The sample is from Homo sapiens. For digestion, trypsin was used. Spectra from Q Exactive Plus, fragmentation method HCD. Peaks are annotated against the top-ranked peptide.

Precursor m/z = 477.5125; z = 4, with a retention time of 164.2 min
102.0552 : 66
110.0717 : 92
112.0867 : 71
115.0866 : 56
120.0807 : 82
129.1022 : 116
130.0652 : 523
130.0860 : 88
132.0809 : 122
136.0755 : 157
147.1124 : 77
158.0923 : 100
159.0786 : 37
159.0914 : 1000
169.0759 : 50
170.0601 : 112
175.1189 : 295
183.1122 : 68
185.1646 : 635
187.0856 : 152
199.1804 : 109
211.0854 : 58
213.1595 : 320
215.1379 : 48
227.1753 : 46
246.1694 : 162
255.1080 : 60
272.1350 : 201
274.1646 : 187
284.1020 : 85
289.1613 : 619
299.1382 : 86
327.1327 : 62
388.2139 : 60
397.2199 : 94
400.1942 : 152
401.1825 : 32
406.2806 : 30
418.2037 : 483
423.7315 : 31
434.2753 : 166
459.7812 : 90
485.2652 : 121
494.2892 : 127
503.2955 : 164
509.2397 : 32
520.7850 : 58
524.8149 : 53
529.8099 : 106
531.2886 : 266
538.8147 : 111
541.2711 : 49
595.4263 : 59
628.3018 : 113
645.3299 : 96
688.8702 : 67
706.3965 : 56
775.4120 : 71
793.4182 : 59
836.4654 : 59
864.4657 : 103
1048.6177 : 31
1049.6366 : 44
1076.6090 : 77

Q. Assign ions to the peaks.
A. imm E at 102.0552, imm H at 110.0717, imm R-NH3 at 112.0867, y1-NH3 at 158.0923, imm W at 159.0914, y1 at 175.1189, a2 at 185.1646, int. LI-CO at 199.1804, b2 at 213.1595, int. LI at 227.1753, y2-NH3 at 272.1350, y2 at 289.1613, y3-H2O at 400.1942, y3 at 418.2037, b8^2 at 459.7812, b9-H2O^2 at 494.2892, b9^2 at 503.2955, b10-H2O^2 at 529.8099, y4 at 531.2886, b10^2 at 538.8147, b5 at 595.4263, y5-NH3 at 628.3018, y5 at 645.3299, b12^2 at 688.8702, a10 at 1048.6177, b10 at 1076.6090

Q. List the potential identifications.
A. LVLIRHGESAWNLENR
Reliability: 99%

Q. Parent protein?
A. Phosphoglycerate mutase 1 (PGAM1, P18669), residues 6 to 21.

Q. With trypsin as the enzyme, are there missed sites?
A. Number missed: 1, directly after R5.

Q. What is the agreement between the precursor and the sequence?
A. The computed m/z is 477.5116; the error is therefore +1.9 ppm.